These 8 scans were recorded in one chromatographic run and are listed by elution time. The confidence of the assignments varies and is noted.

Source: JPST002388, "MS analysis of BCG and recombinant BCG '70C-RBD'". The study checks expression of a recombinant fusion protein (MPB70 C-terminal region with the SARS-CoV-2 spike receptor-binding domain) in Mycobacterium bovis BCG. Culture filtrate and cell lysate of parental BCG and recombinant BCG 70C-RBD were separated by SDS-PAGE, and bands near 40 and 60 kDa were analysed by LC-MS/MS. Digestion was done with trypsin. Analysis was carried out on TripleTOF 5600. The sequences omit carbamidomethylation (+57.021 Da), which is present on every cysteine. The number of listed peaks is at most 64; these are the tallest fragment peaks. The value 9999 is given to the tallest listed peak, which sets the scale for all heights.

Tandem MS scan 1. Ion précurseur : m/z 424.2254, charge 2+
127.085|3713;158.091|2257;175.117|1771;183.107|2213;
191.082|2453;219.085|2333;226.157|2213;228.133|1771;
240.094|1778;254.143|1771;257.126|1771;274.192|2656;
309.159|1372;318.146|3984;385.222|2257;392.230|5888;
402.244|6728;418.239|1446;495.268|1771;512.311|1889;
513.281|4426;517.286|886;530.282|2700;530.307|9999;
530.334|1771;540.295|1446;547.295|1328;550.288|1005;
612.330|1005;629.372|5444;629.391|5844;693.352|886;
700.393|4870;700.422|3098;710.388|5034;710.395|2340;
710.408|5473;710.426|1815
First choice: M[Oxidation]AVQQVR (0.99)
Mods: oxidation on M1; Matched intensity: 52%; Residues the ladder does not order: none
Explained peaks:
127.085|3713 ?;158.091|2257 y(1)-17;175.117|1771 y(1);183.107|2213 ?;
191.082|2453 a(2);219.085|2333 b(2);226.157|2213 ?;228.133|1771 internal VQ;
240.094|1778 ?;254.143|1771 ?;257.126|1771 internal QQ;274.192|2656 y(2);
309.159|1372 ?;318.146|3984 b(3);385.222|2257 y(3)-17;392.230|5888 p-64^2;
402.244|6728 y(3);418.239|1446 ?;495.268|1771 ?;512.311|1889 ?;
513.281|4426 y(4)-17;517.286|886 ?;530.282|2700 ?;530.307|9999 y(4);
530.334|1771 ?;540.295|1446 ?;547.295|1328 ?;550.288|1005 ?;
612.330|1005 y(5)-17;629.372|5444 y(5);629.391|5844 ?;693.352|886 ?;
700.393|4870 ?;700.422|3098 y(6);710.388|5034 ?;710.395|2340 ?;
710.408|5473 ?;710.426|1815 ?

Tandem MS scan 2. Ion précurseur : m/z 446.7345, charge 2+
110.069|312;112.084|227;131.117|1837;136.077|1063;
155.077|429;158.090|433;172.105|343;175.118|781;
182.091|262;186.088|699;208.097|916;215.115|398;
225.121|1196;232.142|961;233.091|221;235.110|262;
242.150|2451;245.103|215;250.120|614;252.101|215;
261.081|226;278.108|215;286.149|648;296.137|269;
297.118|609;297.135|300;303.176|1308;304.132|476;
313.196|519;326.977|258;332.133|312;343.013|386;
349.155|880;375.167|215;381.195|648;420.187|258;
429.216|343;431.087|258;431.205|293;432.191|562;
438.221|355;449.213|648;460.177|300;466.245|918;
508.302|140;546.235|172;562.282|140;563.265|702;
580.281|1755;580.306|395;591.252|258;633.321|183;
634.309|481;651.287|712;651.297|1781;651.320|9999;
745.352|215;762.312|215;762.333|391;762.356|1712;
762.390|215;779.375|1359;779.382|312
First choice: LQANYAGR (0.99)
Mods: none; Matched intensity: 65%; Residues the ladder does not order: none
Explained peaks:
110.069|312 ?;112.084|227 imm R-17;131.117|1837 ?;136.077|1063 imm Y;
155.077|429 ?;158.090|433 y(1)-17;172.105|343 ?;175.118|781 y(1);
182.091|262 ?;186.088|699 internal AN;208.097|916 ?;215.115|398 y(2)-17;
225.121|1196 b(2)-17;232.142|961 y(2);233.091|221 ?;235.110|262 internal YA;
242.150|2451 b(2);245.103|215 ?;250.120|614 internal NY-28;252.101|215 ?;
261.081|226 ?;278.108|215 internal NY;286.149|648 y(3)-17;296.137|269 ?;
297.118|609 ?;297.135|300 ?;303.176|1308 y(3);304.132|476 ?;
313.196|519 b(3);326.977|258 ?;332.133|312 ?;343.013|386 ?;
349.155|880 internal ANY;375.167|215 ?;381.195|648 ?;420.187|258 internal ANYA;
429.216|343 ?;431.087|258 ?;431.205|293 ?;432.191|562 ?;
438.221|355 p-17^2;449.213|648 y(4)-17;460.177|300 ?;466.245|918 y(4);
508.302|140 ?;546.235|172 ?;562.282|140 ?;563.265|702 y(5)-17;
580.281|1755 y(5);580.306|395 ?;591.252|258 ?;633.321|183 ?;
634.309|481 y(6)-17;651.287|712 ?;651.297|1781 ?;651.320|9999 y(6);
745.352|215 ?;762.312|215 ?;762.333|391 ?;762.356|1712 y(7)-17;
762.390|215 ?;779.375|1359 ?;779.382|312 y(7)

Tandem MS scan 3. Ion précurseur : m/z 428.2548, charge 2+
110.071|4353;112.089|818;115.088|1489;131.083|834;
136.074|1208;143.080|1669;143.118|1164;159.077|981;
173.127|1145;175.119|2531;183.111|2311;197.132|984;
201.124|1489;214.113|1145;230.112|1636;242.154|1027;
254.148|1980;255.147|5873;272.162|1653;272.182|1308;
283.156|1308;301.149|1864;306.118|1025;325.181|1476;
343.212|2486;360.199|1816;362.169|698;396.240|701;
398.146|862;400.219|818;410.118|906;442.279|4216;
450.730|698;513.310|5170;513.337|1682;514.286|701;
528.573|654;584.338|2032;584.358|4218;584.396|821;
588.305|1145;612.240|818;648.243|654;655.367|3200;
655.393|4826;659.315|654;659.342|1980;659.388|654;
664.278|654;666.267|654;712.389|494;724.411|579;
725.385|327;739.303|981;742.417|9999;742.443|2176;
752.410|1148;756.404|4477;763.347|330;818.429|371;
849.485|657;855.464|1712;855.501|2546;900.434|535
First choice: ISAAAVAPR (0.99)
Mods: none; Matched intensity: 57%; Residues the ladder does not order: none
Explained peaks:
110.071|4353 ?;112.089|818 imm R-17;115.088|1489 internal AA-28;131.083|834 internal SA-28;
136.074|1208 ?;143.080|1669 internal AA;143.118|1164 ?;159.077|981 internal SA;
173.127|1145 a(2);175.119|2531 y(1);183.111|2311 b(2)-18;197.132|984 ?;
201.124|1489 b(2);214.113|1145 ?;230.112|1636 internal SAA;242.154|1027 internal AAV;
254.148|1980 b(3)-18;255.147|5873 y(2)-17;272.162|1653 b(3);272.182|1308 ?;
283.156|1308 ?;301.149|1864 internal SAAA;306.118|1025 ?;325.181|1476 ?;
343.212|2486 y(3);360.199|1816 ?;362.169|698 ?;396.240|701 ?;
398.146|862 ?;400.219|818 ?;410.118|906 ?;442.279|4216 y(4);
450.730|698 ?;513.310|5170 b(6);513.337|1682 ?;514.286|701 ?;
528.573|654 ?;584.338|2032 b(7);584.358|4218 y(6);584.396|821 ?;
588.305|1145 ?;612.240|818 ?;648.243|654 ?;655.367|3200 ?;
655.393|4826 y(7);659.315|654 ?;659.342|1980 ?;659.388|654 ?;
664.278|654 ?;666.267|654 ?;712.389|494 ?;724.411|579 y(8)-18;
725.385|327 y(8)-17;739.303|981 ?;742.417|9999 y(8);742.443|2176 ?;
752.410|1148 ?;756.404|4477 ?;763.347|330 ?;818.429|371 ?;
849.485|657 ?;855.464|1712 ?;855.501|2546 p;900.434|535 ?

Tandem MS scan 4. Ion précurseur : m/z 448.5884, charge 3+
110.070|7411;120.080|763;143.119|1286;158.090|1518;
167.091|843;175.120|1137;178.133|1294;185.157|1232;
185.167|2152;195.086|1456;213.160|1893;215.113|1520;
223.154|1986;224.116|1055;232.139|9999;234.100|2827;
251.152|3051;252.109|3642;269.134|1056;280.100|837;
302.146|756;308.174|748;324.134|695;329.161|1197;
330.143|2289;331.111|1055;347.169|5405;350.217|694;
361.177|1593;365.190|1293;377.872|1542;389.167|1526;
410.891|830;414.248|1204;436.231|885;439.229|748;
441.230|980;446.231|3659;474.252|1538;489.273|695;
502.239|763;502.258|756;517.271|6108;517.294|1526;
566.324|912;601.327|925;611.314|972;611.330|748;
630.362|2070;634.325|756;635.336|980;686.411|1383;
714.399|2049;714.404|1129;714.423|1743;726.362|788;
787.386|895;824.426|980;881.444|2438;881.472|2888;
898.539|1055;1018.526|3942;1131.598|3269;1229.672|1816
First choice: LVLHGGHIAVN[Deamidated]GR (0.99)
Mods: deamidation on N11; Matched intensity: 70%; Residues the ladder does not order: G6-H7
Explained peaks:
110.070|7411 imm H;120.080|763 ?;143.119|1286 ?;158.090|1518 y(1)-17;
167.091|843 internal HG-28;175.120|1137 y(1);178.133|1294 ?;185.157|1232 ?;
185.167|2152 a(2);195.086|1456 internal HG;213.160|1893 b(2);215.113|1520 y(2)-17;
223.154|1986 b(4)-18^2;224.116|1055 ?;232.139|9999 y(2);234.100|2827 ?;
251.152|3051 internal LH;252.109|3642 internal HGG;269.134|1056 ?;280.100|837 ?;
302.146|756 ?;308.174|748 internal LHG;324.134|695 ?;329.161|1197 y(3)-18;
330.143|2289 y(3)-17;331.111|1055 ?;347.169|5405 y(3);350.217|694 internal VLH;
361.177|1593 ?;365.190|1293 internal LHGG;377.872|1542 y(11)^3;389.167|1526 internal HGGH;
410.891|830 y(12)^3;414.248|1204 b(8)^2;436.231|885 ?;439.229|748 ?;
441.230|980 y(9)^2;446.231|3659 y(4);474.252|1538 ?;489.273|695 ?;
502.239|763 ?;502.258|756 ?;517.271|6108 y(5);517.294|1526 ?;
566.324|912 y(11)^2;601.327|925 ?;611.314|972 ?;611.330|748 ?;
630.362|2070 y(6);634.325|756 ?;635.336|980 ?;686.411|1383 a(7);
714.399|2049 ?;714.404|1129 b(7);714.423|1743 ?;726.362|788 ?;
787.386|895 ?;824.426|980 y(8);881.444|2438 ?;881.472|2888 y(9);
898.539|1055 b(9);1018.526|3942 y(10);1131.598|3269 y(11);1229.672|1816 ?

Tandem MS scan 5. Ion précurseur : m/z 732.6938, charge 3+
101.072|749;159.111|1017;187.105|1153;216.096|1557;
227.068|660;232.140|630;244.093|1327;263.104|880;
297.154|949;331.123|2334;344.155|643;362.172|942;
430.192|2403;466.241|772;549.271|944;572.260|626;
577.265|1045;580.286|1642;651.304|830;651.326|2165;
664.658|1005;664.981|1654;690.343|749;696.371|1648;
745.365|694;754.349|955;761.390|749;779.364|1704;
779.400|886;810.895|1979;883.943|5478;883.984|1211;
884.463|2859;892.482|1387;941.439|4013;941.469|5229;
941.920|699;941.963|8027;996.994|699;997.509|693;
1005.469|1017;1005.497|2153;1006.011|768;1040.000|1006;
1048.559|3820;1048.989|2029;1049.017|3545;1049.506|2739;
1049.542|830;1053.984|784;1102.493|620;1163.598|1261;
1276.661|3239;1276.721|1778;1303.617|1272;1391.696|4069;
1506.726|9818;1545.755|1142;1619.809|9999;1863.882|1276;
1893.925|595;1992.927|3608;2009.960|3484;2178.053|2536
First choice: VSQDFLDDLDRLQANYAGR (0.99)
Mods: none; Matched intensity: 76%; Residues the ladder does not order: G18-R19
Explained peaks:
101.072|749 imm Q;159.111|1017 a(2);187.105|1153 b(2);216.096|1557 internal SQ;
227.068|660 ?;232.140|630 y(2);244.093|1327 internal QD;263.104|880 internal DF;
297.154|949 b(3)-18;331.123|2334 internal SQD;344.155|643 ?;362.172|942 ?;
430.192|2403 b(4);466.241|772 y(4);549.271|944 a(5);572.260|626 ?;
577.265|1045 b(5);580.286|1642 y(5);651.304|830 ?;651.326|2165 y(6);
664.658|1005 ?;664.981|1654 ?;690.343|749 b(6);696.371|1648 y(12)^2;
745.365|694 y(13)-17^2;754.349|955 ?;761.390|749 ?;779.364|1704 y(7);
779.400|886 ?;810.895|1979 ?;883.943|5478 y(15)^2;883.984|1211 ?;
884.463|2859 ?;892.482|1387 y(8);941.439|4013 ?;941.469|5229 y(16)^2;
941.920|699 ?;941.963|8027 y(16)^2 13C;996.994|699 y(17)-17^2;997.509|693 y(17)-17^2 13C;
1005.469|1017 ?;1005.497|2153 y(17)^2;1006.011|768 y(17)^2 13C;1040.000|1006 y(18)-18^2;
1048.559|3820 y(9);1048.989|2029 ?;1049.017|3545 y(18)^2;1049.506|2739 y(18)^2 13C;
1049.542|830 ?;1053.984|784 ?;1102.493|620 ?;1163.598|1261 y(10);
1276.661|3239 y(11);1276.721|1778 ?;1303.617|1272 ?;1391.696|4069 y(12);
1506.726|9818 y(13);1545.755|1142 b(13);1619.809|9999 y(14);1863.882|1276 y(16)-18;
1893.925|595 b(16);1992.927|3608 y(17)-17;2009.960|3484 y(17);2178.053|2536 ?

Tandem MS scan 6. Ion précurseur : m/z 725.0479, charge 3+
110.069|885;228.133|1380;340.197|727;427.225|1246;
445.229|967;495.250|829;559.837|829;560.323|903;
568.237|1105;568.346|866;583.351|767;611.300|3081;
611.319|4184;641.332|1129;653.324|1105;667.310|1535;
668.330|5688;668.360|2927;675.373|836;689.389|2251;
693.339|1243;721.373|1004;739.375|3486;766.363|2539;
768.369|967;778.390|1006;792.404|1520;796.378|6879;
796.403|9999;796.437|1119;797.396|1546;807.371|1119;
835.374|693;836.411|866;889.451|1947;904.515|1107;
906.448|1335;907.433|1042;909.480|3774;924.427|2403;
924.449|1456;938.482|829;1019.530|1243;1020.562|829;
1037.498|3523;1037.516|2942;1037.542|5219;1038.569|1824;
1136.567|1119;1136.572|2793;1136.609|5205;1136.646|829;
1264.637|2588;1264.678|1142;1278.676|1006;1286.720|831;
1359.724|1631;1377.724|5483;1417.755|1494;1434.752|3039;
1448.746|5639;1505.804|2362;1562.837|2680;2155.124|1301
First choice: SLDHDVVSALVQLGAGPSSLAH (0.99)
Mods: none; Matched intensity: 59%; Residues the ladder does not order: S1-D5, S8-A9, P17-S18, L20-H22
Explained peaks:
110.069|885 imm H;228.133|1380 internal VQ;340.197|727 y(3);427.225|1246 y(4);
445.229|967 ?;495.250|829 ?;559.837|829 ?;560.323|903 ?;
568.237|1105 b(5);568.346|866 ?;583.351|767 ?;611.300|3081 ?;
611.319|4184 y(6);641.332|1129 ?;653.324|1105 ?;667.310|1535 b(6);
668.330|5688 y(7);668.360|2927 ?;675.373|836 ?;689.389|2251 b(13)^2;
693.339|1243 ?;721.373|1004 y(8)-18;739.375|3486 y(8);766.363|2539 b(7);
768.369|967 ?;778.390|1006 y(9)-18;792.404|1520 ?;796.378|6879 ?;
796.403|9999 y(9);796.437|1119 ?;797.396|1546 y(9) 13C;807.371|1119 ?;
835.374|693 b(8)-18;836.411|866 ?;889.451|1947 ?;904.515|1107 ?;
906.448|1335 b(9)-18;907.433|1042 ?;909.480|3774 y(10);924.427|2403 ?;
924.449|1456 b(9);938.482|829 ?;1019.530|1243 b(10)-18;1020.562|829 ?;
1037.498|3523 ?;1037.516|2942 b(10);1037.542|5219 y(11);1038.569|1824 ?;
1136.567|1119 ?;1136.572|2793 ?;1136.609|5205 b(11);1136.646|829 ?;
1264.637|2588 b(12);1264.678|1142 ?;1278.676|1006 ?;1286.720|831 ?;
1359.724|1631 b(13)-18;1377.724|5483 b(13);1417.755|1494 b(14)-17;1434.752|3039 b(14);
1448.746|5639 ?;1505.804|2362 b(15);1562.837|2680 b(16);2155.124|1301 ?

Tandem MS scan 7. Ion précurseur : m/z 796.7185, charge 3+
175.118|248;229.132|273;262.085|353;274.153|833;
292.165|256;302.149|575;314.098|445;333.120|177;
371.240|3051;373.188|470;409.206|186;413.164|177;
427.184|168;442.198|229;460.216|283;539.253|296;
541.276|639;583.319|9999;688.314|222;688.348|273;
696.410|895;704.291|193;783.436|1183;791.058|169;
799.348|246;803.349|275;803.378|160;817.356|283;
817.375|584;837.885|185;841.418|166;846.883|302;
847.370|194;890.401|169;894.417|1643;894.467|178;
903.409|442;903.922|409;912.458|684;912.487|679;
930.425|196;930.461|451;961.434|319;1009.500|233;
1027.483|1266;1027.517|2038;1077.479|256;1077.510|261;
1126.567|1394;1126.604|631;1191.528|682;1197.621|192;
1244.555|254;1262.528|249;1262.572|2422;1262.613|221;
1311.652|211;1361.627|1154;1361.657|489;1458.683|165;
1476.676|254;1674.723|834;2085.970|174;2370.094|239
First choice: W[Oxidation]VASVEELM[Oxidation]NAVDESIPDPVR (0.75)
Explained peaks:
175.118|248 y(1);229.132|273 ?;262.085|353 internal M[Oxidation]N;274.153|833 a(2);
292.165|256 y(5)^2;302.149|575 b(2);314.098|445 ?;333.120|177 internal M[Oxidation]NA;
371.240|3051 y(3);373.188|470 b(3);409.206|186 internal PDPV;413.164|177 ?;
427.184|168 ?;442.198|229 b(4)-18;460.216|283 b(4);539.253|296 ?;
541.276|639 b(5)-18;583.319|9999 y(5);688.314|222 b(6);688.348|273 ?;
696.410|895 y(6);704.291|193 ?;783.436|1183 y(7);791.058|169 p-17^3;
799.348|246 b(7)-18;803.349|275 ?;803.378|160 ?;817.356|283 ?;
817.375|584 b(7);837.885|185 ?;841.418|166 ?;846.883|302 ?;
847.370|194 ?;890.401|169 ?;894.417|1643 ?;894.467|178 y(8)-18;
903.409|442 ?;903.922|409 ?;912.458|684 b(8)-18;912.487|679 y(8);
930.425|196 ?;930.461|451 b(8);961.434|319 ?;1009.500|233 y(9)-18;
1027.483|1266 ?;1027.517|2038 y(9);1077.479|256 b(9);1077.510|261 ?;
1126.567|1394 y(10);1126.604|631 ?;1191.528|682 b(10);1197.621|192 y(11);
1244.555|254 b(11)-18;1262.528|249 ?;1262.572|2422 b(11);1262.613|221 ?;
1311.652|211 y(12);1361.627|1154 b(12);1361.657|489 ?;1458.683|165 y(13);
1476.676|254 b(13);1674.723|834 b(15)-18;2085.970|174 ?;2370.094|239 ?

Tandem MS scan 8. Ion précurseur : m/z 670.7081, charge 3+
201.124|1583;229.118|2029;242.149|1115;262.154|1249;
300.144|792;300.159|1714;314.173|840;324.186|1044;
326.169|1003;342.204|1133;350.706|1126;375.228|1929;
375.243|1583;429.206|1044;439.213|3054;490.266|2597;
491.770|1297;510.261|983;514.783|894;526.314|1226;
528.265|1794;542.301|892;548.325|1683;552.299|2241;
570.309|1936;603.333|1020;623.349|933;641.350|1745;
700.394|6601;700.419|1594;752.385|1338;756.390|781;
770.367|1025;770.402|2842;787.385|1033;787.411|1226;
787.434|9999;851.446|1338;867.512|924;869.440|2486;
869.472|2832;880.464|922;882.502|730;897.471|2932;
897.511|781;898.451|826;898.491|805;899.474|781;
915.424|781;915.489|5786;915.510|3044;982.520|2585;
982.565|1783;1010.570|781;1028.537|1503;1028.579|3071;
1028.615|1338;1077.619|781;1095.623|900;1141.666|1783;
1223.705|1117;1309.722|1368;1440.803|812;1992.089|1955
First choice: EVLDLAEVILQSPLDISR (0.99)
Mods: none; Matched intensity: 68%; Residues the ladder does not order: E1-V2, D4-L5, S17-R18
Explained peaks:
201.124|1583 a(2);229.118|2029 b(2);242.149|1115 internal LQ;262.154|1249 y(2);
300.144|792 ?;300.159|1714 internal DLA;314.173|840 internal LAE;324.186|1044 b(3)-18;
326.169|1003 internal PLD;342.204|1133 b(3);350.706|1126 y(6)^2;375.228|1929 y(3);
375.243|1583 ?;429.206|1044 internal DLAE;439.213|3054 b(4)-18;490.266|2597 y(4);
491.770|1297 ?;510.261|983 ?;514.783|894 y(9)^2;526.314|1226 ?;
528.265|1794 ?;542.301|892 ?;548.325|1683 ?;552.299|2241 b(5)-18;
570.309|1936 b(5);603.333|1020 y(5);623.349|933 b(6)-18;641.350|1745 b(6);
700.394|6601 y(6);700.419|1594 ?;752.385|1338 b(7)-18;756.390|781 ?;
770.367|1025 ?;770.402|2842 b(7);787.385|1033 ?;787.411|1226 ?;
787.434|9999 y(7);851.446|1338 b(8)-18;867.512|924 ?;869.440|2486 ?;
869.472|2832 b(8);880.464|922 ?;882.502|730 y(16)-18^2;897.471|2932 y(8)-18;
897.511|781 ?;898.451|826 y(8)-17;898.491|805 ?;899.474|781 ?;
915.424|781 ?;915.489|5786 y(8);915.510|3044 ?;982.520|2585 ?;
982.565|1783 b(9);1010.570|781 y(9)-18;1028.537|1503 ?;1028.579|3071 y(9);
1028.615|1338 ?;1077.619|781 b(10)-18;1095.623|900 b(10);1141.666|1783 y(10);
1223.705|1117 b(11);1309.722|1368 ?;1440.803|812 y(13);1992.089|1955 ?